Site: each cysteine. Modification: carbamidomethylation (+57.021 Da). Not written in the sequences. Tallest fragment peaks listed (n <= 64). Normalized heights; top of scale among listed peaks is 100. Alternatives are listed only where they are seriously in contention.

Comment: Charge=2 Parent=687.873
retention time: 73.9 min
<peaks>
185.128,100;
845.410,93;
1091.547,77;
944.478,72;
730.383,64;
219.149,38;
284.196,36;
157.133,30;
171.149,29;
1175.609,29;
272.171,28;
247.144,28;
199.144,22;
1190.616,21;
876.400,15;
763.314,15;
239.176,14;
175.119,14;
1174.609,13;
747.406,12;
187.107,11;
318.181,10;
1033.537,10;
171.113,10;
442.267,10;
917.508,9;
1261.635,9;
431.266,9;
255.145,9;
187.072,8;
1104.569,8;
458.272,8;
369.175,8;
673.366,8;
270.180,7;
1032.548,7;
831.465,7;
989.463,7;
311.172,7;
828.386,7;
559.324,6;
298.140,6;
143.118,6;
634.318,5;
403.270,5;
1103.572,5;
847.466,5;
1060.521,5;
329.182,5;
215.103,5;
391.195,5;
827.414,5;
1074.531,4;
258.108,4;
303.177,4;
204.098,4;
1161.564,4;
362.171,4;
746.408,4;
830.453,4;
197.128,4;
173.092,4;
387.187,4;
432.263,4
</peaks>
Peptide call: IAVFVDGNTSVPR, very high
Chemical formula: C61H99N17O19 | Monoisotopic mass: 1373.7303 Da | Matched intensity: 69% | Cleavages seen: 10 of 12 | Taxon: Cupriavidus metallidurans | Neutral mass: 1373.731 Da | Specificity: one end was not made by the enzyme
Fragment ions: {"internal AV-CO": 143.12, "a2": 157.13, "internal AV": 171.11, "y1": 175.12, "b2": 185.13, "internal SV": 187.11, "internal VP": 197.13, "internal VD": 215.10, "internal VF-CO": 219.15, "internal VF": 247.14, "y2-NH3": 255.15, "y2": 272.17, "b3": 284.20, "internal AVF": 318.18, "internal FVD": 362.17, "a4": 403.27, "b4": 431.27, "y4": 458.27, "y5": 559.32, "y6": 673.37, "y7": 730.38, "y8-NH3": 828.39, "y8": 845.41, "y9": 944.48, "y10": 1091.55, "b11": 1103.57, "y11": 1190.62}

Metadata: organism=Cupriavidus metallidurans CH34. Sample details: medium: Tris-buffered mineral salt medium with sodium gluconate. Proteins were subjected to digestion with trypsin. Spectra were recorded on Orbitrap Exploris 480 using HCD fragmentation.